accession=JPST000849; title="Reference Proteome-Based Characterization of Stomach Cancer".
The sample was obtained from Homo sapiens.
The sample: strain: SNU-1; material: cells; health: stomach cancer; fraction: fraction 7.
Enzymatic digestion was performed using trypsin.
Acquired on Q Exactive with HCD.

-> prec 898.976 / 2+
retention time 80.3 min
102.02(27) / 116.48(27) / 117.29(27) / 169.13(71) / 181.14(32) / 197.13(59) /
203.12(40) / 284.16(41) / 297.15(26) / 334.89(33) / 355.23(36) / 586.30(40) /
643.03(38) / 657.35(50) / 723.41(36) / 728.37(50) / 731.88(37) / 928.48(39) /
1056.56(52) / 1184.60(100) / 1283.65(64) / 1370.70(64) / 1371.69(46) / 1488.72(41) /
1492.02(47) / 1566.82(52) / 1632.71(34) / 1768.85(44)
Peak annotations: 181.14 y1 +R[Label:13C(6)], 586.30 y4 +YNQ, 657.35 y5 +A, 728.37 y6 +A, 928.48 y8 +SL, 1056.56 y9 +Q, 1184.60 y10 +Q, 1283.65 y11 +V, 1370.70 y12 +S, 1566.82 y14 +PV, 1488.72 b14, 203.12 a2, 169.13 int. VP-CO, 197.13 int. VP
Ranked matches:
  MVPVSVQQSLAAYNQR[Label:13C(6)], probability 99%
Chemical formula: C71[13C]6H127N23O24S | Bond coverage: 11 of 15 | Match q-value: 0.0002 | From protein: Programmed cell death 6-interacting protein (PDCD6IP, Q8WUM4) | Location: 358-373 | Neutral mass: 1795.937 Da